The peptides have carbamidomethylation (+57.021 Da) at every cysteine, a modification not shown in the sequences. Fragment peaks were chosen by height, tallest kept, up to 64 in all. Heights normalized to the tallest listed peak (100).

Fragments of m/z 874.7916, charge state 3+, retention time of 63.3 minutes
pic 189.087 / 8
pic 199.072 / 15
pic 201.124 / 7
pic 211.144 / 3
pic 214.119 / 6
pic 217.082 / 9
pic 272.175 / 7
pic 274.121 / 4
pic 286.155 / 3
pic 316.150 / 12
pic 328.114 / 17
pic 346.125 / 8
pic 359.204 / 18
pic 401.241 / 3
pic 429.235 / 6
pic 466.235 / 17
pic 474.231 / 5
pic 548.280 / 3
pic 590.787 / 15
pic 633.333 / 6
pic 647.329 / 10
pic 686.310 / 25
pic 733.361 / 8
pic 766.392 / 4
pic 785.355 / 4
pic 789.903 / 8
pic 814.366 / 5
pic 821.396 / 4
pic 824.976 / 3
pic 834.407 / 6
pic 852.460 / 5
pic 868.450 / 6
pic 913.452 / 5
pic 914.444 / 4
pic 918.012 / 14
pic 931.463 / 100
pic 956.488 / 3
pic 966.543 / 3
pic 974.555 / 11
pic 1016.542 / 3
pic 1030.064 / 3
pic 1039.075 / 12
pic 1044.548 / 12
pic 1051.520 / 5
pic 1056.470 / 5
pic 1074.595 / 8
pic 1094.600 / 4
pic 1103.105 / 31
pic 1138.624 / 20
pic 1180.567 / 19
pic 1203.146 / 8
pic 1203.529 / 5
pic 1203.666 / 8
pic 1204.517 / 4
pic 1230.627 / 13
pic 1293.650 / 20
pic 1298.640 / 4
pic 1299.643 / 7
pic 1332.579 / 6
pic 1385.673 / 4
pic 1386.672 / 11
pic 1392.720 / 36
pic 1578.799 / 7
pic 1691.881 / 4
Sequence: LCIEHLGLDELVWIPTGQSWQK (0.90)
Theoretical neutral mass: 2621.3312 Da
Precursor error: +8.3 ppm
Explained intensity: 47%
Bond coverage: 11 of 21
Precursor neutral mass: 2621.353 Da
Interpreted peaks:
211.144  internal IP
274.121  b2
286.155  internal VW
466.235  y8^2+
548.280  y4
590.787  b10^2+
647.329  b11^2+
733.361  y6
766.392  b6
789.903  b13^2+
834.407  y7
913.452  y8-H2O
914.444  y8-NH3
931.463  y8
1044.548  y9
1051.520  b9
1180.567  b10
1230.627  y10
1293.650  b11
1392.720  b12
1578.799  b13
1691.881  b14

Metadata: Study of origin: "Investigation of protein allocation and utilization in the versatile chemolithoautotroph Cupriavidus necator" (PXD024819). The biological material was derived from Cupriavidus necator H16. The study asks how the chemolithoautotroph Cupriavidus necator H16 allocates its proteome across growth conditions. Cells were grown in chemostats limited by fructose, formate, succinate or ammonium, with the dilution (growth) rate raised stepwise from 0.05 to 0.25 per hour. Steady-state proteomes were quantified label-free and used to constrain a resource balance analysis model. Sample details: strain: H16 (DSM 428); genome: GCA_000009285.2; material: whole cells; setting: chemostat steady state; medium: minimal medium, ammonium limitation (fructose carbon source); dilution rate: 0.25 per hour. Enzyme used for proteolysis: trypsin. Instrument used: Q Exactive HF. Fragmentation used: HCD.